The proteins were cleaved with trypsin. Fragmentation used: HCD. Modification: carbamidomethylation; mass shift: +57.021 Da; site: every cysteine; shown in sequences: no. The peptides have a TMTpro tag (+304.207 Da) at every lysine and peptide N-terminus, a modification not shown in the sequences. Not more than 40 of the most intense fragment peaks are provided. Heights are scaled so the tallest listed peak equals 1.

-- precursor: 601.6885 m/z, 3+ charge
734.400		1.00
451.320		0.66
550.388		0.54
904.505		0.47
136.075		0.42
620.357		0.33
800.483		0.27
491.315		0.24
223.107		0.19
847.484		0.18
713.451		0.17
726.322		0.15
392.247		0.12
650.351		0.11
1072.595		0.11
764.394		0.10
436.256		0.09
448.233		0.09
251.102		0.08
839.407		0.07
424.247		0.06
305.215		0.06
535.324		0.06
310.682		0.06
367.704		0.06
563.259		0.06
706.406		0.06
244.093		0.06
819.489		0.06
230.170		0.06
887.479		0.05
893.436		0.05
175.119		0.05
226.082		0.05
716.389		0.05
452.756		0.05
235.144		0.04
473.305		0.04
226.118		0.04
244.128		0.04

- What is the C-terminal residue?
  That is lysine (K).

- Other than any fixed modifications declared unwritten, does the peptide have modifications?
  No, there is none to report.

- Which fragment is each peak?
  - y1 +K, 451.320
- y2 +V, 550.388
- y3 +Y, 713.451
- y4 +S, 800.483
- y10^2+, 706.406
- b1 +S, 392.247
- b2 +V, 491.315
- b3 +E, 620.357
- b4 +N, 734.400
- b5 +L, 847.484
- b6 +G, 904.505
- b2-H2O, 473.305
- b4-H2O, 716.389
- b6-NH3, 887.479
- b8-H2O, 1072.595
- a5, 819.489
- SY-CO internal, 223.107
- EN-H2O internal, 226.082
- GVS-H2O internal, 226.118
- EN internal, 244.093
- GVS internal, 244.128
- SY internal, 251.102
- imm(Y), 136.075
- whole tag, 305.215

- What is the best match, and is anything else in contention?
  SVENLGVSYVK (99%)

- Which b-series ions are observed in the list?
  b1, b2, b3, b4, b5 and b6.

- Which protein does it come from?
  DNA primase large subunit (PRIM2, P49643), residues 55 to 65.

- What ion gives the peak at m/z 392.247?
  The peak at m/z 392.247 is the ion b1, which here means the first residue (S), charge 1+.